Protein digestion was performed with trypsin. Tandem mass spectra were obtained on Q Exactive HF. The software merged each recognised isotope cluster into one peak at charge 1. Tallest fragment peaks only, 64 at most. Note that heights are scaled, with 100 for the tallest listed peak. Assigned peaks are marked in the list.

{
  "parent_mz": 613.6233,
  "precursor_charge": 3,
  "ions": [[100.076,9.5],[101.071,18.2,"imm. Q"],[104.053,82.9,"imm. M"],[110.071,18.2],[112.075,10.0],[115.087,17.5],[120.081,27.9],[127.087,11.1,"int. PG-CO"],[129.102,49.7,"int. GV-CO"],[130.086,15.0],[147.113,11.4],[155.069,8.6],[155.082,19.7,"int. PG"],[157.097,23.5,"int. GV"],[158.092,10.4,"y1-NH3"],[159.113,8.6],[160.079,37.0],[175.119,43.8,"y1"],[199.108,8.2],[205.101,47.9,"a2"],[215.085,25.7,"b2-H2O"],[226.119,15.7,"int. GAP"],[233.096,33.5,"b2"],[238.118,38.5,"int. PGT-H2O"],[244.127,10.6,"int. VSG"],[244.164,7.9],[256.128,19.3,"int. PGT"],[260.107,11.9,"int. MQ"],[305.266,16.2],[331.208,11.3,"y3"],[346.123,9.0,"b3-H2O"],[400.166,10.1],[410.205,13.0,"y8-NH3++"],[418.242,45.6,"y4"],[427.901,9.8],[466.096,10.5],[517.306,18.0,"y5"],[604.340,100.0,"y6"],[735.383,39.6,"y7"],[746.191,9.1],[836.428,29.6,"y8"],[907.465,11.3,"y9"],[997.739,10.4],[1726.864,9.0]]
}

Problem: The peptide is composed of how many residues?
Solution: Length: 19 residues.

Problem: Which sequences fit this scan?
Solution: MTMQGGAPGTATMSVSGVR
How sure: high, 99%
Runners-up: none

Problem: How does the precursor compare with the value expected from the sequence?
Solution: -0.2 ppm, based on a calculated m/z of 613.6234.